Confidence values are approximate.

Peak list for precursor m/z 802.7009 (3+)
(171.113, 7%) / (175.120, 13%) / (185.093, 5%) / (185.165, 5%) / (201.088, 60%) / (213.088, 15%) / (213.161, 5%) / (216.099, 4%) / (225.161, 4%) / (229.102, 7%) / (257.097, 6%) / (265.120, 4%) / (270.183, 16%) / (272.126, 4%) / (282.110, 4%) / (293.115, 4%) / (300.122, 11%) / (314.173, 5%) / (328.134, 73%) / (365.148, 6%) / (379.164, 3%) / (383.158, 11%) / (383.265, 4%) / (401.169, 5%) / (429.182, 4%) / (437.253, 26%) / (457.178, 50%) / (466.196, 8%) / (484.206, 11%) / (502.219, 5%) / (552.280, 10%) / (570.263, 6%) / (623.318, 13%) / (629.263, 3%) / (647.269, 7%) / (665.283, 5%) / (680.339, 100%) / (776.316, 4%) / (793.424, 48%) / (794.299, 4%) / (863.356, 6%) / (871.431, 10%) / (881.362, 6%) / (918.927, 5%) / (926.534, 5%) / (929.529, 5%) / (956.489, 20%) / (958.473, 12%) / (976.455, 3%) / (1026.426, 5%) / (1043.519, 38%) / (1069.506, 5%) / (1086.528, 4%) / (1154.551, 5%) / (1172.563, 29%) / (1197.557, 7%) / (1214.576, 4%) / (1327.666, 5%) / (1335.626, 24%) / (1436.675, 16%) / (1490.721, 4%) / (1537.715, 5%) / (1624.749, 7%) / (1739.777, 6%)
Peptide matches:
1. C(pyrocam)LAELPDSTTYESYLGADYVR, medium, 75%
Precursor neutral mass: 2405.081 Da
Annotation:
680.339 → y6+
328.134 → b3+
201.088 → internal AE
457.178 → b4+
793.424 → y7+
1043.519 → y9+
1172.563 → y10+
437.253 → y3+
1335.626 → y11+
956.489 → y8+
1436.675 → y12+
213.088 → internal PD
175.120 → y1+
623.318 → y5+
300.122 → internal PDS
552.280 → y4+
171.113 → internal LG
1624.749 → y14+
229.102 → a2+
570.263 → b5+
257.097 → b2+
1739.777 → y15+
1154.551 → y10-H2O+
1537.715 → y13+
314.173 → internal LAE
665.283 → internal PDSTTY
918.927 → y16++
502.219 → internal PDSTT
185.093 → internal PD-CO
401.169 → internal PDST
429.182 → a4+
265.120 → internal TY
293.115 → internal YE
282.110 → internal PDS-H2O

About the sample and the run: Organism(s): Zalophus californianus. Sample details: material: cerebrospinal fluid; setting: stranded animals in rehabilitation, collected post-mortem. Cleaved with trypsin. Instrument of acquisition: Orbitrap Fusion Lumos.